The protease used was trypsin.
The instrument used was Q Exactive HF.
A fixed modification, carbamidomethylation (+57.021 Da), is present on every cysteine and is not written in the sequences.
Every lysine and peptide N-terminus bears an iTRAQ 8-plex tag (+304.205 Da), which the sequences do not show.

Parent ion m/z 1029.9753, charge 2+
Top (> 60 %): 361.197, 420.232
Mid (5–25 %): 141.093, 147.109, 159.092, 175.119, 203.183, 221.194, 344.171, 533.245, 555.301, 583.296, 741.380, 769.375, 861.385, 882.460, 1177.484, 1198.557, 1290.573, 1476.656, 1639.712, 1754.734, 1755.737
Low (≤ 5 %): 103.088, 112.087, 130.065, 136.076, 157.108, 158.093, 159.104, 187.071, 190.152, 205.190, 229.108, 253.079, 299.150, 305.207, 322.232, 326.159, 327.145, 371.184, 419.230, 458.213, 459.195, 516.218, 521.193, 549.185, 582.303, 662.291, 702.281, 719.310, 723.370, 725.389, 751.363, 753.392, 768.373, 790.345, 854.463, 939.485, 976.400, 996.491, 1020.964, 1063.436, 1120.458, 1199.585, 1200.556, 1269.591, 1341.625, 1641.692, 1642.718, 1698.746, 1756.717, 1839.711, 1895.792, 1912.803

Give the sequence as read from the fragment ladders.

The precursor is at m/z 1029.9753, its charge is 2+, and its neutral mass is 2057.936 Da.

y ladder as read from the C-terminus, with water plus a proton (19.018) as the base:
y1 175.119: +156.101 = R
y2 361.197: +186.078 = W
y4 533.245: +172.048 = possibly D + G (order not shown)
y5 662.291: +129.046 = E
y6 719.310: +57.019 = G
y7 790.345: +71.035 = A
y8 861.385: +71.040 = A
y9 976.400: +115.015 = D
y10 1063.436: +87.036 = S
y11 1120.458: +57.022 = G
y12 1177.484: +57.026 = G
y13 1290.573: +113.089 = L/I
y14 1476.656: +186.083 = W
y15 1639.712: +163.056 = Y
From the end of the y ladder to the whole peptide (MH+): 419.23 = D with the terminal +304.21

b series, reading in from the N-terminus, initial value a proton (1.007):
b1 420.232: +419.225 = D with the terminal +304.21
b2 583.296: +163.064 = Y
b3 769.375: +186.079 = W
b4 882.460: +113.085 = L/I
b5 939.485: +57.025 = G
b6 996.491: +57.006 = G
b8 1198.557: +202.066 = possibly A + M, or D + S (order not shown)
b9 1269.591: +71.034 = A
b(n) 1698.746: +429.155 = an unresolved gap
From the last b ion to the whole peptide (MH+ - H2O): 342.19 = possibly R + W (order not shown)

Combined: DYWLGGSDAAGE[gap 172.048]WR. These steps give only the mass of each gap. Each L may be isoleucine.

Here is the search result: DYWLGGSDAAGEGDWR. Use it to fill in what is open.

GD accounts for the 172.048 gap (calc. 172.048).
Calculated mass 2057.939 Da; observed 2057.936 Da.

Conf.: 0.99
Assigned peaks: 175.119 is y1; 361.197 is y2; 533.245 is y4; 662.291 is y5; 719.310 is y6; 790.345 is y7; 861.385 is y8; 976.400 is y9; 1063.436 is y10; 1120.458 is y11; 1177.484 is y12; 1290.573 is y13; 1476.656 is y14; 1639.712 is y15; 420.232 is b1; 583.296 is b2; 769.375 is b3; 882.460 is b4; 939.485 is b5; 996.491 is b6; 1198.557 is b8; 1269.591 is b9; 1698.746 is b14; 157.108 is y1-H2O; 158.093 is y1-NH3; 344.171 is y2-NH3; 458.213 is y3-H2O; 459.195 is y3-NH3; 516.218 is y4-NH3; 702.281 is y6-NH3; 751.363 is b3-H2O; 555.301 is a2; 741.380 is a3; 854.463 is a4; 1020.964 is precursor-H2O(2+); 187.071 is int(DA); 112.087 is Imm-R-NH3; 136.076 is Imm-Y; 159.092 is Imm-W